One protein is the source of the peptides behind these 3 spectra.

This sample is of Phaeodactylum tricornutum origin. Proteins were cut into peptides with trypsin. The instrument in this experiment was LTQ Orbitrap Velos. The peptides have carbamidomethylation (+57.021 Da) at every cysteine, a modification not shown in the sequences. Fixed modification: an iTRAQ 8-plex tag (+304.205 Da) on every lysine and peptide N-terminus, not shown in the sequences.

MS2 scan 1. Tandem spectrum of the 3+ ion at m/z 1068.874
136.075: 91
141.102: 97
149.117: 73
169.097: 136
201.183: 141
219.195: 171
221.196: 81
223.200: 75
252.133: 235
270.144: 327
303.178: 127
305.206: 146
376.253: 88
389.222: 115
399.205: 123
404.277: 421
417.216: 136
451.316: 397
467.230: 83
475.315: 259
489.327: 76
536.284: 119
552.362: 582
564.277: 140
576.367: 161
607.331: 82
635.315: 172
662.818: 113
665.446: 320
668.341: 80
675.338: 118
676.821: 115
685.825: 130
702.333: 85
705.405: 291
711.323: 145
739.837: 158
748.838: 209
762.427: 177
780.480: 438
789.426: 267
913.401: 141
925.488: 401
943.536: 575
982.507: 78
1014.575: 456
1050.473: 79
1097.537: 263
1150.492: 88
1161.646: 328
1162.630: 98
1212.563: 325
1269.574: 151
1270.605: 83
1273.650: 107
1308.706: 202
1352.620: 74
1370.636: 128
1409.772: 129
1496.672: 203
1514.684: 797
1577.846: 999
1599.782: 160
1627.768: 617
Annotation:
* 136.08 = Y immonium
* 141.10 = internal PA-CO
* 169.10 = internal PA
* 252.13 = internal PAT-H2O
* 270.14 = internal PAT
* 404.28 = b1
* 451.32 = y1
* 467.23 = internal ATFF
* 475.32 = b2
* 552.36 = y2
* 564.28 = internal PATFF
* 576.37 = b3
* 635.32 = internal PATFFA
* 665.45 = y3
* 705.41 = b4
* 762.43 = b5
* 780.48 = y4
* 789.43 = y11^2
* 925.49 = b6
* 943.54 = y5
* 982.51 = b7
* 1014.58 = y6
* 1097.54 = b8
* 1161.65 = y7
* 1212.56 = b9
* 1269.57 = b10
* 1308.71 = y8
* 1352.62 = b11-H2O
* 1370.64 = b11
* 1496.67 = b13-H2O
* 1514.68 = b13
* 1577.85 = y11
* 1599.78 = a14
* 1627.77 = b14
Ranking:
1) VATEGYGDDGTSGIPATFFAYDITK | 99%

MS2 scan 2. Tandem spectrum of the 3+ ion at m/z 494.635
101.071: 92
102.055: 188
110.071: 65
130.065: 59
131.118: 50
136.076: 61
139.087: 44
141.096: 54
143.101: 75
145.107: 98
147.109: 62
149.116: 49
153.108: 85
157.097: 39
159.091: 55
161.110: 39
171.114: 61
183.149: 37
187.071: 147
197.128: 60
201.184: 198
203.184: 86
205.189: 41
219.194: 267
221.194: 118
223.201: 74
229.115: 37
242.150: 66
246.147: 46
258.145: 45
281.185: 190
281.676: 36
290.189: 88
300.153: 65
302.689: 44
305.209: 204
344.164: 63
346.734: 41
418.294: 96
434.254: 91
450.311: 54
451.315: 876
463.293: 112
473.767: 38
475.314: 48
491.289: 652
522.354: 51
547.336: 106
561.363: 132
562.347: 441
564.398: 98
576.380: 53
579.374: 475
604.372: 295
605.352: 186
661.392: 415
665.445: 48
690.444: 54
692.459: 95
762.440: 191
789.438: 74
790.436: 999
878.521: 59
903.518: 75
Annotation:
* 101.07 = Q immonium
* 102.06 = E immonium
* 159.09 = W immonium
* 187.07 = internal GE
* 242.15 = internal IQ
* 281.68 = y2-NH3^2
* 290.19 = y2^2
* 300.15 = internal LGE
* 305.21 = whole tag
* 346.73 = y3^2
* 451.32 = y1
* 463.29 = a1
* 491.29 = b1
* 561.36 = y2-H2O
* 562.35 = y2-NH3
* 576.38 = a2
* 579.37 = y2
* 604.37 = b2
* 661.39 = b3
* 692.46 = y3
* 762.44 = a4
* 790.44 = b4
* 878.52 = y5
* 903.52 = b5
Ranking:
1) WLGEIQK | 99%

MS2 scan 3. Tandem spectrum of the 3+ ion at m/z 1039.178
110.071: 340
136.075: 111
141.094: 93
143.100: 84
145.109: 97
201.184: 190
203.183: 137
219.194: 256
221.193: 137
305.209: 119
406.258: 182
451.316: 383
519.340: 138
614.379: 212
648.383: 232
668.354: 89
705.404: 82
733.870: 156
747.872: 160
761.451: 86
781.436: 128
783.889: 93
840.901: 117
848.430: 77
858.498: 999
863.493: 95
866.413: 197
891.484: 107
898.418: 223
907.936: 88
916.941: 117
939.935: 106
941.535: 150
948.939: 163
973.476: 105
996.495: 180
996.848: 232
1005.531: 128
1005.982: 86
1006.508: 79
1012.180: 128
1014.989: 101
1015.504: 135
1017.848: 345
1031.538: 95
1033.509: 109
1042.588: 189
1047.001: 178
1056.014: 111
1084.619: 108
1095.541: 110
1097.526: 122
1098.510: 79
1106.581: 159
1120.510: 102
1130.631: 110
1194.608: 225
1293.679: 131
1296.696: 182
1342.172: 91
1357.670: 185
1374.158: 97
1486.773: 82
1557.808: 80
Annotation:
* 110.07 = H immonium
* 136.08 = Y immonium
* 305.21 = whole tag
* 406.26 = b1
* 451.32 = y1
* 519.34 = b2
* 614.38 = y2
* 648.38 = b3
* 705.40 = b4
* 747.87 = b10^2
* 761.45 = y3
* 840.90 = b12^2
* 858.50 = y4
* 863.49 = a5
* 891.48 = b5
* 898.42 = b13^2
* 939.94 = b14-H2O^2
* 941.54 = y5-CH4SO
* 948.94 = b14^2
* 1005.53 = y5
* 1017.85 = precursor-CH4SO^3
* 1031.54 = b7-CH4SO
* 1033.51 = precursor-NH3^3
* 1042.59 = y6-CH4SO
* 1047.00 = b16-H2O^2
* 1095.54 = b7
* 1106.58 = y6
* 1120.51 = b17-H2O^2
* 1194.61 = b8
* 1293.68 = b9-CH4SO
* 1357.67 = b9
* 1486.77 = y10-CH4SO
* 1557.81 = y11-CH4SO
Ranking:
1) TLEGWM[+15.9949]GVYHADDTLTM[+15.9949]PFYK | 99%

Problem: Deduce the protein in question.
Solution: Uncharacterized protein (PHATRDRAFT_54686, B7G2A6).

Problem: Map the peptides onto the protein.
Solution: TLEGWMGVYHADDTLTMPFYK (281-301), WLGEIQK (897-903), VATEGYGDDGTSGIPATFFAYDITK (911-935).

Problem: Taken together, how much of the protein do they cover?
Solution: They account for 53 of the protein's 1226 residues (4%).